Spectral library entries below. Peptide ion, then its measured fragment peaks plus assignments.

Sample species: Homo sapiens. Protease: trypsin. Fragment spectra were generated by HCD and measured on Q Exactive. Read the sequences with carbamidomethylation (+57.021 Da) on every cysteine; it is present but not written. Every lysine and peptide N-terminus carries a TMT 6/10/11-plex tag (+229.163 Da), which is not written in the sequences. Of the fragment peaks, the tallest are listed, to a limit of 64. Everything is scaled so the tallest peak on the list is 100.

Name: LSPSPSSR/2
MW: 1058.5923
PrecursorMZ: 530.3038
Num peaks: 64
100.28 3
110.07 8
112.09 11 R-NH3 immonium
115.09 5
116.07 4
157.10 9 internal SP-CO
158.09 13 y1-NH3
167.08 3 internal SP-H2O
172.05 3
173.15 3
175.12 35 y1
175.16 3
176.16 3
185.09 8 internal SP
188.16 12
200.05 3
202.12 3
230.17 100 cleaved tag
245.12 11 y2-NH3
248.18 8
254.11 9 internal SPS-H2O
262.15 6 y2
272.12 7 internal SPS
315.26 22 a1
332.16 3 y3-NH3
343.26 33 b1
367.23 3
376.28 6
386.20 7
402.29 7 a2
411.20 3
412.27 6 b2-H2O
429.21 24 y4-NH3
430.29 41 b2
444.31 2
446.24 10 y4
473.33 4
498.81 10
515.30 8
521.30 8 prec-H2O++
522.83 3
533.27 3 y5
570.38 3
586.38 13 a4
596.36 8
613.29 3 y6-NH3
614.37 49 b4
630.32 28 y6
657.41 3
693.38 10
700.33 3 y7-NH3
717.36 37 y7
726.14 3
770.45 3
798.45 7 b6
830.44 14
857.48 3
884.46 8
885.46 15
900.58 3
901.46 27
902.47 57
906.50 9
907.55 3
Probability: 99%